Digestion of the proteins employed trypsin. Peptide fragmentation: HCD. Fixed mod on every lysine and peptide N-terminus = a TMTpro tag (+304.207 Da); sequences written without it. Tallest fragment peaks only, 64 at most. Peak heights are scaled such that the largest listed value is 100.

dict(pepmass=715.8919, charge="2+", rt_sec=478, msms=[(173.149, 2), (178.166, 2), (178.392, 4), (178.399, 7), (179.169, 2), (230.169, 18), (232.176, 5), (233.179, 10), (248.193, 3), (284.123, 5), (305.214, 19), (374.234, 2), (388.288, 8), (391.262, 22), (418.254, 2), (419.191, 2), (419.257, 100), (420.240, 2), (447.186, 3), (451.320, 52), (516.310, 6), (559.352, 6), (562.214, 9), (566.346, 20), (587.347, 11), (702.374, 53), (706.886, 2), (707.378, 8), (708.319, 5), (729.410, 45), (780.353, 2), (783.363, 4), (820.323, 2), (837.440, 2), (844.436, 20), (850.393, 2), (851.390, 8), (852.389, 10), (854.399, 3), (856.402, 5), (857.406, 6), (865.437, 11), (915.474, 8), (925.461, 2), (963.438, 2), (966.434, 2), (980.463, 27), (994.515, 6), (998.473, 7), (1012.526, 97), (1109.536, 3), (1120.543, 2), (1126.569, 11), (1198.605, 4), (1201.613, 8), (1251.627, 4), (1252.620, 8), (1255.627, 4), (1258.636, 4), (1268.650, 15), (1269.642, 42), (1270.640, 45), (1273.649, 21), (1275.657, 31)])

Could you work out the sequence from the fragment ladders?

Precursor at m/z 715.8919 and 2+, hence neutral mass 1429.769 Da.

Beginning at water plus a proton (19.018), read the y ions from the C-terminus:
y1 451.320: +432.302 = K(+304.21)
y2 566.346: +115.026 = D
y3 729.410: +163.064 = Y
y4 844.436: +115.026 = D
y5 915.474: +71.038 = A
y6 1012.526: +97.052 = P
Step from the final y ion to the whole peptide (MH+): 418.25 = N with the terminal +304.21

The b ladder begins at 1.007 (a proton) and is read from the N-terminus:
b1 419.257: +418.250 = N with the terminal +304.21
b2 516.310: +97.053 = P
b3 587.347: +71.037 = A
b4 702.374: +115.027 = D
b5 865.437: +163.063 = Y
b6 980.463: +115.026 = D
The last b ion falls 432.30 short of MH+ minus water, which corresponds to K(+304.21)

Sequence matched: NPADYDK (theoretical mass 1429.770 Da).

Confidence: 0.99
Peak identities: 419.257 b1, 1012.526 y6, 702.374 b4, 451.320 y1, 729.410 y3, 980.463 b6, 391.262 a1, 844.436 y4, 566.346 y2, 305.214 tag ion, 587.347 b3, 865.437 b5, 562.214 int. PADYD, 915.474 y5, 707.378 p-NH3^2, 516.310 b2, 994.515 y6-H2O, 559.352 a3, 284.123 int. PAD, 447.186 int. PADY, 963.438 b6-NH3, 706.886 p-H2O^2, 837.440 a5